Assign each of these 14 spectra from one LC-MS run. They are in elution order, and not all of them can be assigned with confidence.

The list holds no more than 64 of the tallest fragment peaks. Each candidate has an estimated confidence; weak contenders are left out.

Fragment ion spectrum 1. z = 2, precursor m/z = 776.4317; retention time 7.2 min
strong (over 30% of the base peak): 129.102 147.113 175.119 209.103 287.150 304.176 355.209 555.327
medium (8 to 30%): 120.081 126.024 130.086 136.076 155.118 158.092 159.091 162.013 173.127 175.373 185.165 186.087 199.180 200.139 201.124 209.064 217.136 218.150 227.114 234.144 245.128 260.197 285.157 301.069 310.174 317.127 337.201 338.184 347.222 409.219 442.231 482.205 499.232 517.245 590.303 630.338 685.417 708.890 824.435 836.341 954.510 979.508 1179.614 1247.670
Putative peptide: FRAPVRPGDTVHAK with an M+1 precursor
How sure: 0.90
Elemental formula: C69H111N23O18
Bonds covered: 5 of 13
Measured neutral mass: 1550.849 Da (M+1 peak)
Peak annotations: 147.113 = y1; 218.150 = y2; 355.209 = y3; 555.327 = y5; 304.176 = b2; 129.102 = y1-H2O; 130.086 = y1-NH3; 200.139 = y2-H2O; 201.124 = y2-NH3; 337.201 = y3-H2O; 338.184 = y3-NH3; 287.150 = b2-NH3; 979.508 = b9-NH3; 347.222 = a3; 409.219 = int TVHA; 120.081 = immonium F

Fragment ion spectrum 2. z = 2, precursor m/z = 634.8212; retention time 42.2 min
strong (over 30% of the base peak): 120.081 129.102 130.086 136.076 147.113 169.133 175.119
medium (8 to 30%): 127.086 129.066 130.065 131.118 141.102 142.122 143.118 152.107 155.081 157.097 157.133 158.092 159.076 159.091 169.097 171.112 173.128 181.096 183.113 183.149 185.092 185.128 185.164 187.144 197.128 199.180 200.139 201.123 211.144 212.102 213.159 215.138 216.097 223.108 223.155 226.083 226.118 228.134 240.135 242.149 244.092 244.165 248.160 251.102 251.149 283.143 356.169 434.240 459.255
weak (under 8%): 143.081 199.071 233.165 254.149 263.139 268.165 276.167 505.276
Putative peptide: LTNEAAYAWTK with an M+1 precursor
How sure: 0.99
Elemental formula: C58H86N14O18
Bonds covered: 5 of 10
Measured neutral mass: 1267.628 Da (M+1 peak)
Peak annotations: 147.113 = y1; 248.160 = y2; 434.240 = y3; 505.276 = y4; 215.138 = b2; 129.102 = y1-H2O; 130.086 = y1-NH3; 197.128 = b2-H2O; 187.144 = a2; 136.076 = immonium Y; 159.091 = immonium W

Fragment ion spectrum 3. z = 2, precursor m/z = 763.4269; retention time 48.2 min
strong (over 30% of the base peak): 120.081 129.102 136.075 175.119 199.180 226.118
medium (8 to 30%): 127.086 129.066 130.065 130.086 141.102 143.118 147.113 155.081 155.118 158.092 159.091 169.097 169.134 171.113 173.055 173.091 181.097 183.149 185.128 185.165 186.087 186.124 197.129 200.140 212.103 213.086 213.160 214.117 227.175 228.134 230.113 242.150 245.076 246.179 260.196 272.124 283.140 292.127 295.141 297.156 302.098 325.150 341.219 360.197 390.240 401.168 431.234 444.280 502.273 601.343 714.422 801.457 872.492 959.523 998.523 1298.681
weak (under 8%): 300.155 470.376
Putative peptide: LIGGPQSASLVAAGQR with an M+1 precursor
How sure: 0.99
Elemental formula: C65H113N21O21
Bonds covered: 11 of 15
Measured neutral mass: 1524.839 Da (M+1 peak)
Peak annotations: 175.119 = y1; 360.197 = y3; 431.234 = y4; 502.273 = y5; 601.343 = y6; 714.422 = y7; 801.457 = y8; 872.492 = y9; 959.523 = y10; 1298.681 = y14; 227.175 = b2; 341.219 = b4; 158.092 = y1-NH3; 199.180 = a2; 212.103 = int GGP; 228.134 = int IGG; 242.150 = int VAA; 283.140 = int GPQ

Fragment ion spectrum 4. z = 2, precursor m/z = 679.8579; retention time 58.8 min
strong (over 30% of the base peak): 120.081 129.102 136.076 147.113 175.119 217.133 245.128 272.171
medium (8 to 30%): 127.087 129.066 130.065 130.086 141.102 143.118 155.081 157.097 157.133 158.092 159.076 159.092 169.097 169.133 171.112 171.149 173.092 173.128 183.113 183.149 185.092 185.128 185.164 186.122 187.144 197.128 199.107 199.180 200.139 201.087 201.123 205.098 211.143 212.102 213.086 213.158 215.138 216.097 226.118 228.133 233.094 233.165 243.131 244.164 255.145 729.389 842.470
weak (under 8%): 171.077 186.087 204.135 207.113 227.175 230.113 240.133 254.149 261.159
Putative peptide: AEAPFIGTGIEPR with an M+1 precursor
How sure: 0.65
Lower-ranked matches: something unlisted (0.35)
Measured neutral mass: 1357.701 Da (M+1 peak)
Peak annotations: 175.119 = y1; 272.171 = y2; 729.389 = y7; 842.470 = y8; 201.087 = b2; 158.092 = y1-NH3; 255.145 = y2-NH3; 173.092 = a2; 216.097 = int GTG; 120.081 = immonium F

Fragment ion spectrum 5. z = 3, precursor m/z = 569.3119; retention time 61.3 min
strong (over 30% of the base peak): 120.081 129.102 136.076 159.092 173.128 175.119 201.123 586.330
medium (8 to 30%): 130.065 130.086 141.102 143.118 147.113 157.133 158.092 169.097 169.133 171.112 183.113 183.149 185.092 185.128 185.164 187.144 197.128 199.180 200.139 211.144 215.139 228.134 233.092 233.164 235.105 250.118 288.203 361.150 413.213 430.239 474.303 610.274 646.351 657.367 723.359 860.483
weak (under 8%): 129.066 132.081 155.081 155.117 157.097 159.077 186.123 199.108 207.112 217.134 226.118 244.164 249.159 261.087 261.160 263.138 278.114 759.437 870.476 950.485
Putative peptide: AHGGMGVLLGGVAGVPSAR
How sure: 0.90
Elemental formula: C73H124N24O21S
Bonds covered: 8 of 18
Measured neutral mass: 1704.914 Da
Peak annotations: 175.119 = y1; 430.239 = y4; 586.330 = y6; 657.367 = y7; 870.476 = y10; 610.274 = b7; 723.359 = b8; 950.485 = b11; 158.092 = y1-NH3; 413.213 = y4-NH3; 207.112 = y4-NH3²⁺; 228.134 = int LGG

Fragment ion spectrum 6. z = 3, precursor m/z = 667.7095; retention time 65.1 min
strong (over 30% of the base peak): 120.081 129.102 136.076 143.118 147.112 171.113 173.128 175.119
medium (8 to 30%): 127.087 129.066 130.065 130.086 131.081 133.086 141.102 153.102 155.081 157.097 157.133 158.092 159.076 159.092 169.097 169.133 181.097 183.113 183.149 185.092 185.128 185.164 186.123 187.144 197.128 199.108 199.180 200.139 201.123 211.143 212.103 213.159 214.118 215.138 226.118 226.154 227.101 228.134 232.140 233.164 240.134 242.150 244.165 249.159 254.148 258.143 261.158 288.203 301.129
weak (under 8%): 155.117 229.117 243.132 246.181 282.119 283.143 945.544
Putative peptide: VASIVASHYKPEFIVNVK
How sure: 0.65
Lower-ranked matches: something unlisted (0.35)
Measured neutral mass: 2000.107 Da
Peak annotations: 147.112 = y1; 246.181 = y2; 945.544 = y8; 171.113 = b2; 258.143 = b3; 129.102 = y1-H2O; 130.086 = y1-NH3; 153.102 = b2-H2O; 240.134 = b3-H2O; 143.118 = a2; 120.081 = immonium F; 136.076 = immonium Y

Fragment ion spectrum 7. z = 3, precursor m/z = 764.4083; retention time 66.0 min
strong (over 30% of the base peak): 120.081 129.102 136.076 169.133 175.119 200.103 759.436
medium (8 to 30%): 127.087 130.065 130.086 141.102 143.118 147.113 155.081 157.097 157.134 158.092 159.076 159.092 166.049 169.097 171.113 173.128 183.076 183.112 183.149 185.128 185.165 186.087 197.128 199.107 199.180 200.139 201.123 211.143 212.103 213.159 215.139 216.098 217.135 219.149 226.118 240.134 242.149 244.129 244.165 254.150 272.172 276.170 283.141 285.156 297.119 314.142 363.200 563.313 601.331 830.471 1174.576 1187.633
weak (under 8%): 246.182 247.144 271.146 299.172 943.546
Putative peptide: AQNAVTSGVFKDEIAPVTVTSR with an M+1 precursor
How sure: 0.90
Elemental formula: C99H164N28O34
Bonds covered: 9 of 21
Measured neutral mass: 2290.203 Da (M+1 peak)
Peak annotations: 175.119 = y1; 363.200 = y3; 563.313 = y5; 759.436 = y7; 830.471 = y8; 943.546 = y9; 1187.633 = y11; 200.103 = b2; 314.142 = b3; 158.092 = y1-NH3; 183.076 = b2-NH3; 297.119 = b3-NH3; 226.118 = int SGV-H2O; 244.129 = int SGV; 285.156 = int NAV; 120.081 = immonium F

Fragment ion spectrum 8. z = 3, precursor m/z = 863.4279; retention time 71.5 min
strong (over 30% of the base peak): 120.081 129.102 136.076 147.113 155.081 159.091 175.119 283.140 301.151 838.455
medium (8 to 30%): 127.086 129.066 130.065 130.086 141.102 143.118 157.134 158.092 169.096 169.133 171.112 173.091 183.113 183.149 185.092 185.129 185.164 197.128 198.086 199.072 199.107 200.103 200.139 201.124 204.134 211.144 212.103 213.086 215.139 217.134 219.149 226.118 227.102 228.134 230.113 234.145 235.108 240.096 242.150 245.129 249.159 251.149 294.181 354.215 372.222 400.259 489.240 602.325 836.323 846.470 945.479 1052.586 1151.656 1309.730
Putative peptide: ATQVFSTADDNQSAVTIHVLQGER with an M+1 precursor
How sure: 0.75
Lower-ranked matches: ATQVFSTADDN(+0.98)QSAVTIHVLQGER (0.10); something unlisted (0.15)
The 1 Da shift has two readings: isotope or deamidation.
Measured neutral mass: 2587.262 Da (M+1 peak)
Peak annotations, assuming the first: 175.119 = y1; 489.240 = y4; 245.129 = y4²⁺; 602.325 = y5; 838.455 = y7; 1052.586 = y9; 1151.656 = y10; 1309.730 = y12; 173.091 = b2; 301.151 = b3; 158.092 = y1-NH3; 155.081 = b2-H2O; 283.140 = b3-H2O; 120.081 = immonium F

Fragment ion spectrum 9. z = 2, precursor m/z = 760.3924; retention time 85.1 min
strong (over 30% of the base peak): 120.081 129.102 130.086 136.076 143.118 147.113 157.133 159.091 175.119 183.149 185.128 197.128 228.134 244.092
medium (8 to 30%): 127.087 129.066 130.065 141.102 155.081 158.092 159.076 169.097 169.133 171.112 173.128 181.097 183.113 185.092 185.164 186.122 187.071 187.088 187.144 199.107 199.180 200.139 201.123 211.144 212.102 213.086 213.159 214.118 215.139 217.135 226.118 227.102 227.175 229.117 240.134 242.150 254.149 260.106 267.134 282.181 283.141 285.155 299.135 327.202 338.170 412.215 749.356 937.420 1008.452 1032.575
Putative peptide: AILNVAGMGPFSADR with an M+1 precursor
How sure: 0.60
Lower-ranked matches: something unlisted (0.40)
Measured neutral mass: 1518.770 Da (M+1 peak)
Peak annotations: 175.119 = y1; 749.356 = y7; 937.420 = y9; 1008.452 = y10; 185.128 = b2; 158.092 = y1-NH3; 157.133 = a2; 228.134 = int VAG; 260.106 = int AGM; 285.155 = int NVA; 327.202 = int LNV; 120.081 = immonium F

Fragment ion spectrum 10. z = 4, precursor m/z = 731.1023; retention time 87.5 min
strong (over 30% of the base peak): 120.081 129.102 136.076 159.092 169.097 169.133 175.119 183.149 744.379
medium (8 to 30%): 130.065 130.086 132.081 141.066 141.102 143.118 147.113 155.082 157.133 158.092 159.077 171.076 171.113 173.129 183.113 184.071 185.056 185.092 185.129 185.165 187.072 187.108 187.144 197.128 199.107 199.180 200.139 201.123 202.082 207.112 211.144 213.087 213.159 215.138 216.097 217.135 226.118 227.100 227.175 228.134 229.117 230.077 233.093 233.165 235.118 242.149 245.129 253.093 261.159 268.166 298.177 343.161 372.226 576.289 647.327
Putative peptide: NDLNTSDMHPFIHPLSAAVDPAWQSR with an M+2 precursor
How sure: 0.55
Lower-ranked matches: something unlisted (0.45)
Measured neutral mass: 2920.380 Da (M+2 peak)
Peak annotations: 175.119 = y1; 576.289 = y4; 647.327 = y5; 744.379 = y6; 230.077 = b2; 343.161 = b3; 158.092 = y1-NH3; 202.082 = a2; 242.149 = int AAV; 298.177 = int PLS; 120.081 = immonium F; 159.092 = immonium W

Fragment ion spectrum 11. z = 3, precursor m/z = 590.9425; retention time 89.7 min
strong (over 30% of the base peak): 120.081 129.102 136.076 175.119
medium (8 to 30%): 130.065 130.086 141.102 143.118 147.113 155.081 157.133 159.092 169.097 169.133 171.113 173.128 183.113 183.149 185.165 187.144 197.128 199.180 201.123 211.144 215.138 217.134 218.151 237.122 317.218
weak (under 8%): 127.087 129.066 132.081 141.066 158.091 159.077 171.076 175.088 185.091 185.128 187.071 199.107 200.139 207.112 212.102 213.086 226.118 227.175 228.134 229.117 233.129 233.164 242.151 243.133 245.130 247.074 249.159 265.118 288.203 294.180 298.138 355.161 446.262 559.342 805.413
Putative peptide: TYGSPAEGMADMLEVAK with an M+1 precursor
How sure: 0.90
Elemental formula: C75H120N18O27S2
Bonds covered: 7 of 16
Measured neutral mass: 1769.806 Da (M+1 peak)
Peak annotations: 147.113 = y1; 218.151 = y2; 317.218 = y3; 446.262 = y4; 559.342 = y5; 805.413 = y7; 265.118 = b2; 129.102 = y1-H2O; 130.086 = y1-NH3; 200.139 = y2-H2O; 201.123 = y2-NH3; 237.122 = a2; 298.138 = int PAE; 355.161 = int PAEG; 136.076 = immonium Y

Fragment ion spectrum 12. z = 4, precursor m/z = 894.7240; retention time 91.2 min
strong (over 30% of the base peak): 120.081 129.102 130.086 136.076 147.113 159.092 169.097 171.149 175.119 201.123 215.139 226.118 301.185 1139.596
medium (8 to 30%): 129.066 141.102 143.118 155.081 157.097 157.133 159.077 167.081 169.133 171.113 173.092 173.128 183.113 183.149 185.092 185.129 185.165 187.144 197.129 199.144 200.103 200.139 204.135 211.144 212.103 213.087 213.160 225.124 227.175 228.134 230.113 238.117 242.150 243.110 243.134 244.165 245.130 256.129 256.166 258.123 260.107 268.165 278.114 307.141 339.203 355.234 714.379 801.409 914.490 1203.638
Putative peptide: VVGVVGHLNSGTTIPASSIYNQAGLPQISPSATNPK with an M+1 precursor
How sure: 0.40
Lower-ranked matches: VVGVVGHLNSGTTIPASSIYN(+0.98)QAGLPQISPSATNPK (0.30); VVGVVGHLNSGTTIPASSIYNQ(+0.98)AGLPQISPSATNPK (0.10); VVGVVGHLN(+0.98)SGTTIPASSIYNQAGLPQISPSATNPK (0.05)
The 1 Da shift has two readings: isotope or deamidation.
Measured neutral mass: 3574.867 Da (M+1 peak)
Peak annotations, assuming the first: 147.113 = y1; 244.165 = y2; 714.379 = y7; 801.409 = y8; 914.490 = y9; 1139.596 = y11; 199.144 = b2; 256.166 = b3; 355.234 = b4; 129.102 = y1-H2O; 130.086 = y1-NH3; 1203.638 = b13-H2O; 171.149 = a2; 238.117 = int PAS-H2O; 242.150 = int AGL; 256.129 = int PAS; 268.165 = int GLP; 339.203 = int LPQ; 136.076 = immonium Y

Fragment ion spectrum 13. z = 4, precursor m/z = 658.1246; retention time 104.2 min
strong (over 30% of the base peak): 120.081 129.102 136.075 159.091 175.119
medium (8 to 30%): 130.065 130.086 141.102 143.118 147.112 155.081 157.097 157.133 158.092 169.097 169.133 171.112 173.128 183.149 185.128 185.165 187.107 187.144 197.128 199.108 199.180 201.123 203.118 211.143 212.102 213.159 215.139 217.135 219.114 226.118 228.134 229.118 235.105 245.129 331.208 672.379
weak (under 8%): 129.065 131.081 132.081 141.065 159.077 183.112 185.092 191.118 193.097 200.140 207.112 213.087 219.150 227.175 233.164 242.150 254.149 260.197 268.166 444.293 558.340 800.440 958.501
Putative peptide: KLVEEDKVFALVSVLGTQNNLGVR with an M+1 precursor
How sure: 0.90
Elemental formula: C117H198N32O36
Bonds covered: 7 of 23
Measured neutral mass: 2628.469 Da (M+1 peak)
Peak annotations: 175.119 = y1; 331.208 = y3; 444.293 = y4; 558.340 = y5; 672.379 = y6; 800.440 = y7; 958.501 = y9; 158.092 = y1-NH3; 120.081 = immonium F

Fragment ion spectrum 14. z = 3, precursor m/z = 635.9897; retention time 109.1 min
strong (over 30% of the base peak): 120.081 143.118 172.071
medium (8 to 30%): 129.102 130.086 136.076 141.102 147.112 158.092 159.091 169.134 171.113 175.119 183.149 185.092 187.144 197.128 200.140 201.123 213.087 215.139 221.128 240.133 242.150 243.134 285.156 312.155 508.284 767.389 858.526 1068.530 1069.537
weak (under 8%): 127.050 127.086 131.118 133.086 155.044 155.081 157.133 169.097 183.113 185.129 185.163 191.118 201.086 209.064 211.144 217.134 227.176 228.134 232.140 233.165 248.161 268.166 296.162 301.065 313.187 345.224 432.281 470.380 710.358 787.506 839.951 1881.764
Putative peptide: GIPDVFAHGMLGMAYLGR with an M+1 precursor
How sure: 0.95
Elemental formula: C86H133N23O22S2
Bonds covered: 9 of 17
Measured neutral mass: 1904.947 Da (M+1 peak)
Peak annotations: 175.119 = y1; 232.140 = y2; 345.224 = y3; 508.284 = y4; 710.358 = y6; 767.389 = y7; 1068.530 = y10; 171.113 = b2; 268.166 = b3; 158.092 = y1-NH3; 143.118 = a2; 312.155 = int PDV; 120.081 = immonium F; 136.076 = immonium Y; 1069.537 = y10+i

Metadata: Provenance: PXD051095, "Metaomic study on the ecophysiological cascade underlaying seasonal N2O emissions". Bead-beating in TEAB/NaDOC/B-PER, TCA precipitation, urea, DTT/IAA, trypsin digestion, HLB SPE; nanoLC C18 150-min gradient on Q Exactive Plus, DDA top10 HCD. The sample: organism: wastewater treatment plant microbial community; extract: total protein, tryptic peptides. The protease here was trypsin. Recorded with HCD fragmentation (instrument: Q Exactive Plus).